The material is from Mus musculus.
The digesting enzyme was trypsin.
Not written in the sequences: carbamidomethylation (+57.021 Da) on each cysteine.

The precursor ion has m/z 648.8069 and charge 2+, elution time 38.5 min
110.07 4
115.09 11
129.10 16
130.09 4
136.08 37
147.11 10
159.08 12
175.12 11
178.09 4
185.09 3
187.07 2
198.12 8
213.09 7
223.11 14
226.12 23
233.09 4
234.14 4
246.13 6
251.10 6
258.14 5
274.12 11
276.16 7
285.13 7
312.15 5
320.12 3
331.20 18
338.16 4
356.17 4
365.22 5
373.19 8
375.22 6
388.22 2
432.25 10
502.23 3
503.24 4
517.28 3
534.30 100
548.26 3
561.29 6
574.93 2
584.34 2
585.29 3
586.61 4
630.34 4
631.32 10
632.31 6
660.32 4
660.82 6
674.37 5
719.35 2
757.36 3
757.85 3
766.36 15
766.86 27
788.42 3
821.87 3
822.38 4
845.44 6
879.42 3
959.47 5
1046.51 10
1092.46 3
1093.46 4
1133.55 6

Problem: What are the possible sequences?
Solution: YSSNGNLETPSK
How sure: confident

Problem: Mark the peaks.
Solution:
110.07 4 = unassigned
115.09 11 = unassigned
129.10 16 = y(1)-18
130.09 4 = y(1)-17
136.08 37 = Imm-Y
147.11 10 = y(1)
159.08 12 = unassigned
175.12 11 = unassigned
178.09 4 = unassigned
185.09 3 = unassigned
187.07 2 = unassigned
198.12 8 = unassigned
213.09 7 = unassigned
223.11 14 = a(2)
226.12 23 = unassigned
233.09 4 = b(2)-18
234.14 4 = y(2)
246.13 6 = unassigned
251.10 6 = b(2)
258.14 5 = unassigned
274.12 11 = unassigned
276.16 7 = unassigned
285.13 7 = unassigned
312.15 5 = unassigned
320.12 3 = b(3)-18
331.20 18 = y(3)
338.16 4 = unassigned
356.17 4 = unassigned
365.22 5 = unassigned
373.19 8 = unassigned
375.22 6 = unassigned
388.22 2 = unassigned
432.25 10 = y(4)
502.23 3 = unassigned
503.24 4 = unassigned
517.28 3 = unassigned
534.30 100 = unassigned
548.26 3 = unassigned
561.29 6 = y(5)
574.93 2 = unassigned
584.34 2 = unassigned
585.29 3 = unassigned
586.61 4 = unassigned
630.34 4 = unassigned
631.32 10 = unassigned
632.31 6 = unassigned
660.32 4 = unassigned
660.82 6 = unassigned
674.37 5 = y(6)
719.35 2 = unassigned
757.36 3 = unassigned
757.85 3 = unassigned
766.36 15 = unassigned
766.86 27 = unassigned
788.42 3 = y(7)
821.87 3 = unassigned
822.38 4 = unassigned
845.44 6 = y(8)
879.42 3 = unassigned
959.47 5 = y(9)
1046.51 10 = y(10)
1092.46 3 = unassigned
1093.46 4 = unassigned
1133.55 6 = y(11)

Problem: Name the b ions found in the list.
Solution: b2.